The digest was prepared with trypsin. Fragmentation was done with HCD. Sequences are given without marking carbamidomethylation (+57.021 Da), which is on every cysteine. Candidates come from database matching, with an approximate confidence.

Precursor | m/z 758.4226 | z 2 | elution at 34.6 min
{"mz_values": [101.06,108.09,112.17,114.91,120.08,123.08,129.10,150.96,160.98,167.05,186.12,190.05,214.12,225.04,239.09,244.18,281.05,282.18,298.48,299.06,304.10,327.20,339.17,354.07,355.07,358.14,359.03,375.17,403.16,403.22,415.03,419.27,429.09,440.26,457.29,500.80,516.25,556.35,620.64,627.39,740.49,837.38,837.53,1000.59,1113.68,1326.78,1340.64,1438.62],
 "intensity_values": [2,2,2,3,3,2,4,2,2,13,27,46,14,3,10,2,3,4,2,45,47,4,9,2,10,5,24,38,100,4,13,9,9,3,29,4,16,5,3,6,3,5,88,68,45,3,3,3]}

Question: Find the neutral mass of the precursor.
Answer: In daltons, 1514.831, from (m/z − 1.00728) × 2.

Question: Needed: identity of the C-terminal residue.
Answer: Arginine, written R.

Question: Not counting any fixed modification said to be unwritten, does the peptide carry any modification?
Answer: Yes. The peptide carries the following: acetylation on the N-terminus and oxidation on M1.

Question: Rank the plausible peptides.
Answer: (+42.01)-M(+15.99)NVIYPLAVPKGR
Match confidence: secure

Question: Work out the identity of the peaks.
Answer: internal KG at 186.12, b1 at 190.05, internal NV at 214.12, internal PLA at 282.18, b2 at 304.10, internal NVI at 327.20, b3-CH4SO at 339.17, a3 at 375.17, b3 at 403.16, y8^2+ at 419.27, y4-NH3 at 440.26, y4 at 457.29, y9^2+ at 500.80, b4 at 516.25, y5 at 556.35, y6 at 627.39, y8 at 837.53, y9 at 1000.59, y10 at 1113.68, y12 at 1326.78

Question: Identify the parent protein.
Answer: Zinc finger MYND domain-containing protein 12 (ZMYND12, Q9H0C1), residues 1 to 13.

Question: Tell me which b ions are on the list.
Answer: b1, b2, b3 and b4.

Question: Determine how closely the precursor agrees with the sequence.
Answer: Theory gives m/z 758.4212; the error is then +1.8 ppm.